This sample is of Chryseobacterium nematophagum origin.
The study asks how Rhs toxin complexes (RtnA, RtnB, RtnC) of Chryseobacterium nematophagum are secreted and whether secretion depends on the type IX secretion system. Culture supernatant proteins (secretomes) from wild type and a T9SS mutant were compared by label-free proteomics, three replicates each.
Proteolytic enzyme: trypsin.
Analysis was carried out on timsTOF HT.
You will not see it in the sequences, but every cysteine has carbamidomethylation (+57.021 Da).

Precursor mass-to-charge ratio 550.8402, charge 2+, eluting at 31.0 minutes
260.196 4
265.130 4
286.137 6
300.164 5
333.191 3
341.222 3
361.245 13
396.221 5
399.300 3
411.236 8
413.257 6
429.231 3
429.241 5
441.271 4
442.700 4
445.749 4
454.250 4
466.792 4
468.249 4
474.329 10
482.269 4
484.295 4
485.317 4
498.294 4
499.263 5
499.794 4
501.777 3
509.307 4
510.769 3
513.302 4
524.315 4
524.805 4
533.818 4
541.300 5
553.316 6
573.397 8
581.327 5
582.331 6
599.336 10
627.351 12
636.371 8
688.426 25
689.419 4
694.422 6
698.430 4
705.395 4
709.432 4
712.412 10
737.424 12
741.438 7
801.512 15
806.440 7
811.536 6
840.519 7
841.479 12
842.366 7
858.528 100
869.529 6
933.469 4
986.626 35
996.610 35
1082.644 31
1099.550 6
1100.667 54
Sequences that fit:
1. NKGIDVITIK | near certain, 99%
PTMs: none
Calculated monoisotopic mass: 1099.6601 Da
Error: +5.2 ppm
Cleavages seen: 8 of 9
Neutral mass: 1099.666 Da
Residues whose order the peaks leave open: I9-K10
Peak identities: 260.20 y2, 300.16 b3, 361.25 y3, 396.22 b4-NH3, 413.26 b4, 441.27 IDVI internal, 474.33 y4, 573.40 y5, 627.35 b6, 688.43 y6, 801.51 y7, 840.52 y8-H2O, 841.48 b8, 858.53 y8, 986.63 y9, 1100.67 precursor